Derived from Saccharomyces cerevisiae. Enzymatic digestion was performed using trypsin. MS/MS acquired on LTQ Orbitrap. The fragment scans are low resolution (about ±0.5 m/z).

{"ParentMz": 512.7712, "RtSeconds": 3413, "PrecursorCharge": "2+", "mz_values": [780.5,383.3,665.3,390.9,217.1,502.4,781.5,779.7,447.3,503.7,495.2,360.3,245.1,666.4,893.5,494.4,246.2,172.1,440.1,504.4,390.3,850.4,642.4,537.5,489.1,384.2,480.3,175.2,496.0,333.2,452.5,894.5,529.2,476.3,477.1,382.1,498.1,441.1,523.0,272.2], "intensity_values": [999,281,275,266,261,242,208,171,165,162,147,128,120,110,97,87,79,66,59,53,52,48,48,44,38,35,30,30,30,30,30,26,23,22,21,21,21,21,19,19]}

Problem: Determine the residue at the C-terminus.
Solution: It is arginine (R).

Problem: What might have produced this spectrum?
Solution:
* MIDYLHAR[Label:13C(6)] [98%]

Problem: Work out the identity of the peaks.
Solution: 502.4 y4, 665.3 y5, 333.2 y5^2, 780.5 y6, 390.9 y6^2, 893.5 y7, 447.3 y7^2, 245.1 b2, 360.3 b3, 217.1 a2, 495.2 a4, 503.7 parent-H2O^2, 666.4 y5 13C, 781.5 y6 13C, 894.5 y7 13C

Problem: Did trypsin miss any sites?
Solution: Zero missed sites.

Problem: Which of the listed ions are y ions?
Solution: y4, y5, y6 and y7.